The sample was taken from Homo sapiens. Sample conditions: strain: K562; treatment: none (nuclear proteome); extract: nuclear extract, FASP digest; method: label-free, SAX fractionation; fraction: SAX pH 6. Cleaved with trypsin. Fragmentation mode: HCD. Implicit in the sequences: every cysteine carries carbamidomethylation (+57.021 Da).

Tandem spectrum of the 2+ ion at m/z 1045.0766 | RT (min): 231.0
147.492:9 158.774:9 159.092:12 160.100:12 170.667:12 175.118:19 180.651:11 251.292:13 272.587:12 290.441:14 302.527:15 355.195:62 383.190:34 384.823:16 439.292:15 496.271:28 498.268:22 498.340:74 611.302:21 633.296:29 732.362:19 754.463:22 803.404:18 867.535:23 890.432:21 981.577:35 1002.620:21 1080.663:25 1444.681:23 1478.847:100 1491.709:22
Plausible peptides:
1. [Gln->pyro-Glu]-QTGLLDPGMLVNIQQPLIR (confidence 0.99)
Mods: cyclisation to pyroglutamate on the N-terminus
Elemental formula: C93H157N25O27S
Monoisotopic mass: 2088.1401 Da
Precursor mass error: -0.7 ppm
Bonds covered: 9 of 18
Protein: Nuclear receptor subfamily 2 group C member 2 (NR2C2, P49116)
Measured neutral mass: 2088.139 Da
Identified fragments:
147.492 9 n/a
158.774 9 n/a
159.092 12 n/a
160.100 12 n/a
170.667 12 n/a
175.118 19 y1
180.651 11 n/a
251.292 13 n/a
272.587 12 n/a
290.441 14 n/a
302.527 15 n/a
355.195 62 a4
383.190 34 b4
384.823 16 n/a
439.292 15 n/a
496.271 28 b5
498.268 22 n/a
498.340 74 y4
611.302 21 b6
633.296 29 n/a
732.362 19 n/a
754.463 22 y6
803.404 18 n/a
867.535 23 y7
890.432 21 n/a
981.577 35 y8
1002.620 21 n/a
1080.663 25 y9
1444.681 23 n/a
1478.847 100 y13
1491.709 22 n/a